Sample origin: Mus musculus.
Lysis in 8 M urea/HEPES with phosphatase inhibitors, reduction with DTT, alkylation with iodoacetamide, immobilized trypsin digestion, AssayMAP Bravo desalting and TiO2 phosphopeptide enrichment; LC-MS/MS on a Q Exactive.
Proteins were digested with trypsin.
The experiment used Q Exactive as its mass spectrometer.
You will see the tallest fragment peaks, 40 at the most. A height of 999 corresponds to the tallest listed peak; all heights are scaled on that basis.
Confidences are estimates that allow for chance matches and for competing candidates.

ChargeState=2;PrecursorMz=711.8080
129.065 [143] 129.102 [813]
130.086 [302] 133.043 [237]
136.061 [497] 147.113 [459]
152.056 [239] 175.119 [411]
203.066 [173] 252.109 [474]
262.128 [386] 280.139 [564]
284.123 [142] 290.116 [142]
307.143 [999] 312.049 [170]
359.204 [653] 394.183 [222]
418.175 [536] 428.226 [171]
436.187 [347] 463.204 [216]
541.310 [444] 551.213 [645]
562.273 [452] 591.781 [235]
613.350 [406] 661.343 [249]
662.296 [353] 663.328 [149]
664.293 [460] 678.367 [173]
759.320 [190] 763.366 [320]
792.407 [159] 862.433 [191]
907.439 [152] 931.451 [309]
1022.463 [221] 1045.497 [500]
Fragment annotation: [(147.113, "y(1) +K"), (307.143, "y(2) +C[Carbamidomethyl]"), (436.187, "y(3) +E"), (551.213, "y(4) +D"), (664.293, "y(5) +I"), (763.366, "y(6) +V"), (862.433, "y(7) +V"), (280.139, "b(3) +AAH"), (394.183, "b(4) +N"), (759.320, "b(7) +S[Phospho]VV"), (129.102, "y(1)-H2O"), (130.086, "y(1)-NH3"), (290.116, "y(2)-NH3"), (418.175, "y(3)-H2O"), (931.451, "y(8)-H3PO4"), (1045.497, "y(9)-H3PO4"), (591.781, "y(10)-H3PO4++"), (262.128, "b(3)-H2O"), (463.204, "b(5)-H3PO4"), (562.273, "b(6)-H3PO4"), (661.343, "b(7)-H3PO4"), (252.109, "int(HN)"), (133.043, "immonium C(cam)")]
Ranked matches:
1. AAHNS[Phospho]VVIDEC[Carbamidomethyl]K, confident
Modified residues: phosphorylation on S5 and carbamidomethylation on C11 | Molecular formula: C55H92N17O23PS | Calculated mass: 1421.6010 Da | Error: +0.3 ppm | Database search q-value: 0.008 | Observed mass: 1421.601 Da | Termini: one end was not made by the enzyme